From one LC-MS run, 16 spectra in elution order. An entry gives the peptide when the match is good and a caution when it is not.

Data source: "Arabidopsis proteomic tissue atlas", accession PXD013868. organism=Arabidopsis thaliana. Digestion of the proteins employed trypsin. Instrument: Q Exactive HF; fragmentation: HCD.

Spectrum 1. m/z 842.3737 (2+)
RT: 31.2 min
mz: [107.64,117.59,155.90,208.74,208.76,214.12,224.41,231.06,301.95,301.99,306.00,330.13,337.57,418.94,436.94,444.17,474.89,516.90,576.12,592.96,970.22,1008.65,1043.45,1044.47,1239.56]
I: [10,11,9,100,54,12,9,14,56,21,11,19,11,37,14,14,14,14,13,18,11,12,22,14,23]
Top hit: DDVNPVGYHDGEHTK with an M+1 precursor
Confidence: 85%
Alternative assignments: another sequence or form (15%)
PTMs: none | Monoisotopic mass: 1681.7332 Da | Matched intensity: 17% | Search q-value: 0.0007
Assignments:
* 1043.45 = y9
* 1239.56 = y11
* 231.06 = b2
* 330.13 = b3
* 444.17 = b4

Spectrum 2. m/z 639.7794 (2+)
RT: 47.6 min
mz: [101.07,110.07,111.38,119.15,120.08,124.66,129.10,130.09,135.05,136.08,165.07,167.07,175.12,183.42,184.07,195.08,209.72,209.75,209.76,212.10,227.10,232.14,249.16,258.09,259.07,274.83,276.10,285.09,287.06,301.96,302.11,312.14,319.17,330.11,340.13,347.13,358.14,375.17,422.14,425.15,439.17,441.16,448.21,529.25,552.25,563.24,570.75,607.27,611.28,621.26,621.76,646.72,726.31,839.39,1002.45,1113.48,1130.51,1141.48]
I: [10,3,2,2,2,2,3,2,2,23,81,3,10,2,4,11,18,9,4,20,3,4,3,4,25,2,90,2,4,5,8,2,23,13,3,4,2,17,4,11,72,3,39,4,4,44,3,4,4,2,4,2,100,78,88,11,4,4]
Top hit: M[Oxidation]QYLYDESGR with an M+1 precursor
Confidence: 99%
PTMs: oxidation on M1 | Monoisotopic mass: 1276.5394 Da | Matched intensity: 74% | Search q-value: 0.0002
Assignments:
* 175.12 = y1
* 232.14 = y2
* 319.17 = y3
* 448.21 = y4
* 563.24 = y5
* 726.31 = y6
* 839.39 = y7
* 1002.45 = y8
* 1130.51 = y9
* 276.10 = b2
* 439.17 = b3
* 552.25 = b4
* 1113.48 = y9-NH3
* 212.10 = b2-CH4SO
* 258.09 = b2-H2O
* 259.07 = b2-NH3
* 375.17 = b3-CH4SO
* 422.14 = b3-NH3
* 607.27 = prec-CH4SO^2+
* 101.07 = Imm-Q
* 136.08 = Imm-Y

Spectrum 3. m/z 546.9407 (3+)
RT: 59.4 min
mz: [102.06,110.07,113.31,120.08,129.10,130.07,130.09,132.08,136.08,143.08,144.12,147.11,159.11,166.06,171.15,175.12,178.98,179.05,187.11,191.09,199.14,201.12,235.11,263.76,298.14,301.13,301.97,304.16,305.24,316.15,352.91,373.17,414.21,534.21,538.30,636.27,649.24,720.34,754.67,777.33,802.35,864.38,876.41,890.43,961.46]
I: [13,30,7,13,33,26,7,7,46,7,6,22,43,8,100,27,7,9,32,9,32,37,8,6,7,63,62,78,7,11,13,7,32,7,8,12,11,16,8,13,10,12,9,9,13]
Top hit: VVSVEYALKDDDER with an M+1 precursor
Confidence: 99%
PTMs: none | Monoisotopic mass: 1636.7944 Da | Matched intensity: 41% | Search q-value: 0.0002
Assignments:
* 175.12 = y1
* 304.16 = y2
* 534.21 = y4
* 649.24 = y5
* 777.33 = y6
* 890.43 = y7
* 961.46 = y8
* 720.34 = y12^2+
* 199.14 = b2
* 171.15 = a2
* 298.14 = internal SVE-H2O
* 316.15 = internal SVE
* 102.06 = Imm-E
* 136.08 = Imm-Y

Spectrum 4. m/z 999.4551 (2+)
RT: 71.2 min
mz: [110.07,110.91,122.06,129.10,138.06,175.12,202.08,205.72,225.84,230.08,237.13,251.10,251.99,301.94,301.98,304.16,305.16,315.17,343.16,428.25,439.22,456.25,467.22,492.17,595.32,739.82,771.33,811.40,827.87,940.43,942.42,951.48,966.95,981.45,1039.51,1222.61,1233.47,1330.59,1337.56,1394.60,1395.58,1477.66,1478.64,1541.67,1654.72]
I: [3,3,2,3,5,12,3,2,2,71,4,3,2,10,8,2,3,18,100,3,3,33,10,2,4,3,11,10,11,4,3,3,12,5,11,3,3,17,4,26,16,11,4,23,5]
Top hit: DNILFGSM[Oxidation]YESEKYER with an M+1 precursor
Confidence: 99%
PTMs: oxidation on M8 | Monoisotopic mass: 1995.8884 Da | Matched intensity: 79% | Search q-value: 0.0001
Assignments:
* 175.12 = y1
* 304.16 = y2
* 467.22 = y3
* 595.32 = y4
* 811.40 = y6
* 940.43 = y7
* 1337.56 = y10
* 1394.60 = y11
* 1541.67 = y12
* 771.33 = y12^2+
* 1654.72 = y13
* 827.87 = y13^2+
* 230.08 = b2
* 343.16 = b3
* 456.25 = b4
* 1330.59 = y11-CH4SO
* 1477.66 = y12-CH4SO
* 439.22 = b4-NH3
* 202.08 = a2
* 315.17 = a3
* 428.25 = a4
* 966.95 = prec-CH4SO^2+

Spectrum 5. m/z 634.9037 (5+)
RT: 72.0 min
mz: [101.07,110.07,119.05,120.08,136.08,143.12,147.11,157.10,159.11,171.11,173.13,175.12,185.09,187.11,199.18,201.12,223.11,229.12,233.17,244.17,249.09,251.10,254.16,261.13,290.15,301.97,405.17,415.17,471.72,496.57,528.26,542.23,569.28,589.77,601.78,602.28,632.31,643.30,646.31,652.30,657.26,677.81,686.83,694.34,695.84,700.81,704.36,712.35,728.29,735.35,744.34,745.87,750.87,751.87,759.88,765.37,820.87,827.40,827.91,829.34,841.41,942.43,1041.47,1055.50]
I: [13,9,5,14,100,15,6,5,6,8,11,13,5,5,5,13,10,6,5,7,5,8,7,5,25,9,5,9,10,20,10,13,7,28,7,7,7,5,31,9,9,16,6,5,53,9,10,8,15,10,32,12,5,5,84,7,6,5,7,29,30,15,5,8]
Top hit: RPWEQQTDHLVQYPSTM[Oxidation]LLTADHDDR with an M+2 precursor
Confidence: 99%
PTMs: oxidation on M17 | Monoisotopic mass: 3167.4731 Da | Matched intensity: 73% | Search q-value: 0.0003
Assignments:
* 175.12 = y1
* 290.15 = y2
* 405.17 = y3
* 542.23 = y4
* 657.26 = y5
* 728.29 = y6
* 829.34 = y7
* 415.17 = y7^2+
* 942.43 = y8
* 471.72 = y8^2+
* 1055.50 = y9
* 528.26 = y9^2+
* 601.78 = y10^2+
* 652.30 = y11^2+
* 744.34 = y13^2+
* 496.57 = y13^3+
* 254.16 = b2
* 569.28 = b4
* 1041.47 = b8
* 589.77 = b9^2+
* 646.31 = b10^2+
* 695.84 = b11^2+
* 759.88 = b12^2+
* 841.41 = b13^2+
* 643.30 = y11-H2O^2+
* 712.35 = y13-CH4SO^2+
* 735.35 = y13-H2O^2+
* 750.87 = b12-H2O^2+
* 157.10 = internal PS-CO
* 185.09 = internal PS
* 249.09 = internal TM[Oxidation]
* 261.13 = internal YP
* 101.07 = Imm-Q
* 110.07 = Imm-H
* 136.08 = Imm-Y

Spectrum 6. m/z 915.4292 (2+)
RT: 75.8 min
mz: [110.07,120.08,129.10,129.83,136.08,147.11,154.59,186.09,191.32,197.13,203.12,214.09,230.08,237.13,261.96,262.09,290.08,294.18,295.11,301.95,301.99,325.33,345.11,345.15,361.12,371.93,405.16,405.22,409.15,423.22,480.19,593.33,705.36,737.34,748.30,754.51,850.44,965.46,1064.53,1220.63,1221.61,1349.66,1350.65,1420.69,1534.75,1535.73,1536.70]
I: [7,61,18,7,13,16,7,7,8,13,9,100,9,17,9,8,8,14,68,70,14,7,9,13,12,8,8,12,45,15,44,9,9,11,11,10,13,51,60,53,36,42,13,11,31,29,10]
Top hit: FM[Oxidation]NAEGVVDEQGLEFK with an M+1 precursor
Confidence: 99%
PTMs: oxidation on M2 | Monoisotopic mass: 1827.8349 Da | Matched intensity: 56% | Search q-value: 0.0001
Assignments:
* 147.11 = y1
* 294.18 = y2
* 423.22 = y3
* 593.33 = y5
* 850.44 = y7
* 965.46 = y8
* 1064.53 = y9
* 1220.63 = y11
* 1349.66 = y12
* 1420.69 = y13
* 1534.75 = y14
* 295.11 = b2
* 409.15 = b3
* 480.19 = b4
* 129.10 = y1-H2O
* 405.22 = y3-H2O
* 748.30 = b7-NH3
* 186.09 = internal NA
* 262.09 = internal M[Oxidation]N
* 120.08 = Imm-F

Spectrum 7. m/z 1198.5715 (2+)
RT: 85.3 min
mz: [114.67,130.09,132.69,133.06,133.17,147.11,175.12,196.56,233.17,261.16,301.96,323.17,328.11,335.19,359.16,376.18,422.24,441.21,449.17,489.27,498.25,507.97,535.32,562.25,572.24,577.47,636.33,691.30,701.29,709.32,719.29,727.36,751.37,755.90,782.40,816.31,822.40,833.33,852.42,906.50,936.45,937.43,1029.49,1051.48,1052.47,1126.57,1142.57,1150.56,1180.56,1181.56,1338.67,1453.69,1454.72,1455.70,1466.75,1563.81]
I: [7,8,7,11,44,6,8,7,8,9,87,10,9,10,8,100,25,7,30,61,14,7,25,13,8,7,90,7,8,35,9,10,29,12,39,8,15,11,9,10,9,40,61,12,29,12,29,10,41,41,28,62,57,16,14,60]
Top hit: ELMDTENPPQVLPN[Deamidated]GYVYSTK
Confidence: 80%
Alternative assignments: another sequence or form (20%)
Assignments:
* 147.11 = y1
* 335.19 = y3
* 498.25 = y4
* 1029.49 = y9
* 1142.57 = y10
* 1466.75 = y13
* 1563.81 = y14
* 782.40 = y14^2+
* 719.29 = b6
* 833.33 = b7
* 130.09 = y1-NH3
* 572.24 = b5-H2O
* 816.31 = b7-NH3
* 323.17 = internal PPQ
* 422.24 = internal PPQV
* 535.32 = internal PPQVL

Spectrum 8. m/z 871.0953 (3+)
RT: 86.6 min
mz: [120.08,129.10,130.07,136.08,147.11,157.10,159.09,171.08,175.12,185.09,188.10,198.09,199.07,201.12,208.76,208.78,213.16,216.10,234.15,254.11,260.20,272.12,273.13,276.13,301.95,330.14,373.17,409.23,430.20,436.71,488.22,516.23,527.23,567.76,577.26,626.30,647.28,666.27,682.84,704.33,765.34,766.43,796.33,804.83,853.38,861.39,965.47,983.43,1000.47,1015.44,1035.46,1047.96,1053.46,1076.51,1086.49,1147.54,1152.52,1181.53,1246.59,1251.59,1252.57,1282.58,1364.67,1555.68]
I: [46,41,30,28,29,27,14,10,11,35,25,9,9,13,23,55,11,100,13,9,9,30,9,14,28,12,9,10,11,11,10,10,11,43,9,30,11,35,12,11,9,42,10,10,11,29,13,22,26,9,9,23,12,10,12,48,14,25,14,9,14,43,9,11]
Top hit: EHEEELQGTVVLVFQPAEEGGGGAK with an M+1 precursor
Confidence: 90%
PTMs: none | Monoisotopic mass: 2609.2609 Da | Matched intensity: 31% | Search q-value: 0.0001
Assignments:
* 147.11 = y1
* 704.33 = y8
* 436.71 = y10^2+
* 1000.47 = y11
* 1147.54 = y12
* 1246.59 = y13
* 1053.46 = b9
* 527.23 = b9^2+
* 1152.52 = b10
* 1251.59 = b11
* 626.30 = b11^2+
* 1364.67 = b12
* 682.84 = b12^2+
* 129.10 = y1-H2O
* 201.12 = y2-NH3
* 983.43 = y11-NH3
* 567.76 = b10-H2O^2+
* 120.08 = Imm-F

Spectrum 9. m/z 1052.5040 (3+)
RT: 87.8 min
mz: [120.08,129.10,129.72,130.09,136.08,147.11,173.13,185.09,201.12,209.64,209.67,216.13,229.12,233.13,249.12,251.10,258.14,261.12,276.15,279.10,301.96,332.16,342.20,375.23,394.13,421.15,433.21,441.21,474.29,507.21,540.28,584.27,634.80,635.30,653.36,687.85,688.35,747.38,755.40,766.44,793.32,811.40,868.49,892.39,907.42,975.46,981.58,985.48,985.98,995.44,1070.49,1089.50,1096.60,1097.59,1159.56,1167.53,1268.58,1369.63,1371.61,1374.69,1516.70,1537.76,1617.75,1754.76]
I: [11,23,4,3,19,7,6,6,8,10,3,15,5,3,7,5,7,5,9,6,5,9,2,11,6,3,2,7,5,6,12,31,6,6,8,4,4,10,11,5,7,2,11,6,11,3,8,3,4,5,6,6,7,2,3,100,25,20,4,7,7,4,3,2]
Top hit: SKPSQQVILDYDYTFTTPYC[Carbamidomethyl]GSEVVEK with an M+1 precursor
Confidence: 99%
PTMs: carbamidomethylation on C20 | Monoisotopic mass: 3153.4852 Da | Matched intensity: 85% | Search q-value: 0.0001
Assignments:
* 147.11 = y1
* 276.15 = y2
* 375.23 = y3
* 474.29 = y4
* 747.38 = y7
* 907.42 = y8
* 1070.49 = y9
* 1167.53 = y10
* 584.27 = y10^2+
* 1268.58 = y11
* 634.80 = y11^2+
* 1369.63 = y12
* 1516.70 = y13
* 1617.75 = y14
* 216.13 = b2
* 755.40 = b7
* 868.49 = b8
* 981.58 = b9
* 1096.60 = b10
* 1374.69 = b12
* 687.85 = b12^2+
* 1537.76 = b13
* 129.10 = y1-H2O
* 130.09 = y1-NH3
* 258.14 = y2-H2O
* 811.40 = b14-NH3^2+
* 985.48 = b17-H2O^2+
* 985.98 = b17-NH3^2+
* 185.09 = internal PS
* 201.12 = internal LD-CO
* 229.12 = internal LD
* 233.13 = internal PY-CO
* 249.12 = internal TF
* 251.10 = internal DY-CO
* 261.12 = internal PY
* 279.10 = internal DY
* 342.20 = internal ILD
* 394.13 = internal DYD
* 421.15 = internal PYC[Carbamidomethyl]
* 441.21 = internal PSQQ
* 507.21 = internal LDYD
* 540.28 = internal PSQQV
* 653.36 = internal PSQQVI
* 120.08 = Imm-F
* 136.08 = Imm-Y
* 635.30 = y11^2+ M+1

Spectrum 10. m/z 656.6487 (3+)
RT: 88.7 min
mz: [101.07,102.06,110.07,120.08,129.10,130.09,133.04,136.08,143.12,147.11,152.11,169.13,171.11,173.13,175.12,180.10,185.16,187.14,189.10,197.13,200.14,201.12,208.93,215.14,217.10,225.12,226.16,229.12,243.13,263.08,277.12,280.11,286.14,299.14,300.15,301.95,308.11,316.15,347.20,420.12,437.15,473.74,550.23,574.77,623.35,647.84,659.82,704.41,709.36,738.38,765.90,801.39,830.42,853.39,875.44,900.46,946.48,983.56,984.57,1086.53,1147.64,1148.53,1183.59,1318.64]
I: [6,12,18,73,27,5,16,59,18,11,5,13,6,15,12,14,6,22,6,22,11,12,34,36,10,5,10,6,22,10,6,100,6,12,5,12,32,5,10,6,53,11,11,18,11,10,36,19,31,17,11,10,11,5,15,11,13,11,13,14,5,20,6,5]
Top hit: C[Carbamidomethyl]FELVGISDAHDYLATR with an M+1 precursor
Confidence: 50%
Alternative assignments: C[Carbamidomethyl]FELVGISDAHDYIATR with an M+1 precursor (50%)
Assignments (first sequence):
* 175.12 = y1
* 347.20 = y3
* 623.35 = y5
* 738.38 = y6
* 875.44 = y7
* 946.48 = y8
* 473.74 = y8^2+
* 1148.53 = y10
* 574.77 = y10^2+
* 1318.64 = y12
* 659.82 = y12^2+
* 709.36 = y13^2+
* 765.90 = y14^2+
* 830.42 = y15^2+
* 308.11 = b2
* 437.15 = b3
* 550.23 = b4
* 801.39 = b7-H2O
* 133.04 = a1
* 280.11 = a2
* 143.12 = internal GI-CO
* 171.11 = internal GI
* 173.13 = internal IS-CO
* 201.12 = internal IS
* 215.14 = internal EL-CO
* 225.12 = internal EL-H2O
* 243.13 = internal EL
* 277.12 = internal FE
* 316.15 = internal ISD
* 102.06 = Imm-E
* 110.07 = Imm-H
* 120.08 = Imm-F
* 136.08 = Imm-Y

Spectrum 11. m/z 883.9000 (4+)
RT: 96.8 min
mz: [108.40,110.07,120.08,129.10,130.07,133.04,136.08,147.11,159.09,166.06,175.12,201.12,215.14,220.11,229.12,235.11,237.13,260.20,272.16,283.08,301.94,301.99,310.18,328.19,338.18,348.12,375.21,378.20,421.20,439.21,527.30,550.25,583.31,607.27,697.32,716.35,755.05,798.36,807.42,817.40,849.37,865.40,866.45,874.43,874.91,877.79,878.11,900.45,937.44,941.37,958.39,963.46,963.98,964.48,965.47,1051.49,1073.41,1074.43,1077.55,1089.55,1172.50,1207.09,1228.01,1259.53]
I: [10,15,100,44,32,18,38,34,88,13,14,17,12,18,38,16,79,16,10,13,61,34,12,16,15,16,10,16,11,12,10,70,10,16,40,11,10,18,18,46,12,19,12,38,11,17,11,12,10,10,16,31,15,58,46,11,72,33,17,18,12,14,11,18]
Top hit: DFTKDPIFISGGEKDFQWC[Carbamidomethyl]SVDC[Carbamidomethyl]TFGDSSGK with an M+2 precursor
Confidence: 90%
PTMs: carbamidomethylation on C19 and carbamidomethylation on C23 | Monoisotopic mass: 3529.5442 Da | Matched intensity: 47% | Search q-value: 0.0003
Assignments:
* 147.11 = y1
* 378.20 = y4
* 550.25 = y6
* 697.32 = y7
* 798.36 = y8
* 958.39 = y9
* 1073.41 = y10
* 1172.50 = y11
* 1259.53 = y12
* 607.27 = b5
* 817.40 = b7
* 964.48 = b8
* 1077.55 = b9
* 963.46 = b17^2+
* 129.10 = y1-H2O
* 941.37 = y9-NH3
* 235.11 = a2
* 201.12 = internal IS
* 120.08 = Imm-F
* 133.04 = Imm-C(cam)
* 159.09 = Imm-W

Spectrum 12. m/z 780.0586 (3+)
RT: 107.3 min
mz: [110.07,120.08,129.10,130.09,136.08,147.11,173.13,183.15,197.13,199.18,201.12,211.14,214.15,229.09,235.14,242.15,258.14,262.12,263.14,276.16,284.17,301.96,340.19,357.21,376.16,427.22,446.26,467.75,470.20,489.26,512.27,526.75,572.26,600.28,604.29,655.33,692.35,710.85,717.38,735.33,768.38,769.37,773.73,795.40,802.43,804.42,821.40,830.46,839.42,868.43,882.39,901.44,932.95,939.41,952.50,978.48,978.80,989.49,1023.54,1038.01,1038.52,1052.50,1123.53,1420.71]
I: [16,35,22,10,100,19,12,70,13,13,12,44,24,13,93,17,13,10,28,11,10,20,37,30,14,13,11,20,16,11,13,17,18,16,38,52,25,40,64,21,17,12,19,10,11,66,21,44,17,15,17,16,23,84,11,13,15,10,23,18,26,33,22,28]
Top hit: YVPLESLDPSLALGFYC[Carbamidomethyl]QHK with an M+1 precursor
Confidence: 99%
PTMs: carbamidomethylation on C17 | Monoisotopic mass: 2336.1511 Da | Matched intensity: 62% | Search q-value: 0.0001
Assignments:
* 147.11 = y1
* 284.17 = y2
* 572.26 = y4
* 735.33 = y5
* 882.39 = y6
* 939.41 = y7
* 470.20 = y7^2+
* 1052.50 = y8
* 526.75 = y8^2+
* 1123.53 = y9
* 1420.71 = y12
* 710.85 = y12^2+
* 868.43 = y15^2+
* 932.95 = y16^2+
* 989.49 = y17^2+
* 1038.01 = y18^2+
* 692.35 = y18^3+
* 263.14 = b2
* 802.43 = b7
* 129.10 = y1-H2O
* 130.09 = y1-NH3
* 235.14 = a2
* 173.13 = internal SL-CO
* 183.15 = internal PL-CO
* 197.13 = internal VP
* 201.12 = internal SL
* 211.14 = internal PL
* 242.15 = internal ALG
* 340.19 = internal PLE
* 655.33 = internal PLESLD
* 110.07 = Imm-H
* 120.08 = Imm-F
* 136.08 = Imm-Y
* 1038.52 = y18^2+ M+1

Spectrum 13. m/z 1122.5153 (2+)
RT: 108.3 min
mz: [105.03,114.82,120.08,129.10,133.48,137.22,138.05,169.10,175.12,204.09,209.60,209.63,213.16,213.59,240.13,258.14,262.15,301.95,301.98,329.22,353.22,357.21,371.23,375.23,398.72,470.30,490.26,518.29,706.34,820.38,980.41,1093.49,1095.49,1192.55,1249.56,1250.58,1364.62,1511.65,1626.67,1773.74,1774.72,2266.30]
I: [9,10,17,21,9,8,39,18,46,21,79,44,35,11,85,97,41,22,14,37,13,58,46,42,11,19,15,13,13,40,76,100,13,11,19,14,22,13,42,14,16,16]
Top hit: VSAVLFDM[Oxidation]DGVLC[Carbamidomethyl]NSEDLSR with an M+1 precursor
Confidence: 99%
PTMs: oxidation on M8 and carbamidomethylation on C13 | Monoisotopic mass: 2242.0246 Da | Matched intensity: 66% | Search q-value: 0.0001
Assignments:
* 175.12 = y1
* 262.15 = y2
* 375.23 = y3
* 490.26 = y4
* 706.34 = y6
* 820.38 = y7
* 980.41 = y8
* 1093.49 = y9
* 1511.65 = y13
* 1626.67 = y14
* 1773.74 = y15
* 258.14 = b3
* 357.21 = b4
* 470.30 = b5
* 169.10 = b2-H2O
* 240.13 = b3-H2O
* 329.22 = a4
* 213.16 = internal VL
* 371.23 = internal SAVL
* 120.08 = Imm-F

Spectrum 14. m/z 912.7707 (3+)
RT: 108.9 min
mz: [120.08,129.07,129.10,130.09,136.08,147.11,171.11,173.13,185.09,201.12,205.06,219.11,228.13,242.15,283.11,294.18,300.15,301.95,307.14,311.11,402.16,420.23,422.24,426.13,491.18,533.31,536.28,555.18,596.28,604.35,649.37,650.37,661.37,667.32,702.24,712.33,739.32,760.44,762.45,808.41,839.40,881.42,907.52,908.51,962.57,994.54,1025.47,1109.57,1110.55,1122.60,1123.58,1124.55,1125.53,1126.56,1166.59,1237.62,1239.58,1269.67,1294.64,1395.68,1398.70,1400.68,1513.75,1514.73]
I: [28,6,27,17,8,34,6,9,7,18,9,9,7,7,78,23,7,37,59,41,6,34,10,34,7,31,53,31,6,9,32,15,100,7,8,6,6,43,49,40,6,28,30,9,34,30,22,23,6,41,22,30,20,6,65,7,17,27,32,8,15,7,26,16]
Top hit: GSVDPFHVDAVDTTGAGDSFVGALLC[Carbamidomethyl]K with an M+1 precursor
Confidence: 99%
PTMs: carbamidomethylation on C26 | Monoisotopic mass: 2734.2908 Da | Matched intensity: 47% | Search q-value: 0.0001
Assignments:
* 147.11 = y1
* 307.14 = y2
* 420.23 = y3
* 533.31 = y4
* 604.35 = y5
* 661.37 = y6
* 760.44 = y7
* 907.52 = y8
* 994.54 = y9
* 1109.57 = y10
* 1166.59 = y11
* 1237.62 = y12
* 1294.64 = y13
* 1395.68 = y14
* 839.40 = b8
* 1025.47 = b10
* 1124.55 = b11
* 1239.58 = b12
* 129.10 = y1-H2O
* 130.09 = y1-NH3
* 712.33 = b14-H2O^2+
* 129.07 = internal GA
* 171.11 = internal AV
* 228.13 = internal VGA
* 242.15 = internal GAL
* 596.28 = internal PFHVD
* 667.32 = internal PFHVDA
* 120.08 = Imm-F

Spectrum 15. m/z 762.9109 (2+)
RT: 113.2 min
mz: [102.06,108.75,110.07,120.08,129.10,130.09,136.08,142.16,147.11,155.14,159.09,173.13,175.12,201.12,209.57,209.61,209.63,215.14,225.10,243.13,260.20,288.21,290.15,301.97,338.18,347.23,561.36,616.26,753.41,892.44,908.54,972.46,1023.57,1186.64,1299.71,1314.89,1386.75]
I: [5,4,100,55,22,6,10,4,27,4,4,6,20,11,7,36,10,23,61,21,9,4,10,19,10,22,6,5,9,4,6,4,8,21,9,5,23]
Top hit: HSLYDFLSTLSIK with an M+1 precursor
Confidence: 99%
PTMs: none | Monoisotopic mass: 1522.8031 Da | Matched intensity: 73% | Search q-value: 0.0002
Assignments:
* 147.11 = y1
* 260.20 = y2
* 347.23 = y3
* 561.36 = y5
* 908.54 = y8
* 1023.57 = y9
* 1186.64 = y10
* 1299.71 = y11
* 1386.75 = y12
* 225.10 = b2
* 338.18 = b3
* 616.26 = b5
* 129.10 = y1-H2O
* 130.09 = y1-NH3
* 753.41 = prec-H2O^2+
* 173.13 = internal SL-CO
* 201.12 = internal SL
* 215.14 = internal TL
* 110.07 = Imm-H
* 120.08 = Imm-F
* 136.08 = Imm-Y

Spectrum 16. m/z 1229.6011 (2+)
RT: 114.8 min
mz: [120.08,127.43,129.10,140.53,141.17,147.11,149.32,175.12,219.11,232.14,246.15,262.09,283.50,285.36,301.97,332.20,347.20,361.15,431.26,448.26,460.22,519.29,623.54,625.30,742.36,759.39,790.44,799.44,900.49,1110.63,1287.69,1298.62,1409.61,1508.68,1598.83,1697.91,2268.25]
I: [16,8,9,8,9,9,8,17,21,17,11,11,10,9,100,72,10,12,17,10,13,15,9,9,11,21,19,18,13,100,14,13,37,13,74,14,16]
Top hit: AFLVFGDSLVDN[Deamidated]GNNDFLATTAR
Confidence: 55%
Alternative assignments: AFLVFGDSLVDNGNN[Deamidated]DFLATTAR (20%); AFLVFGDSLVDNGN[Deamidated]NDFLATTAR (15%)
Assignments (first sequence):
* 175.12 = y1
* 246.15 = y2
* 347.20 = y3
* 448.26 = y4
* 519.29 = y5
* 1409.61 = y13
* 1508.68 = y14
* 219.11 = b2
* 332.20 = b3
* 431.26 = b4
* 120.08 = Imm-F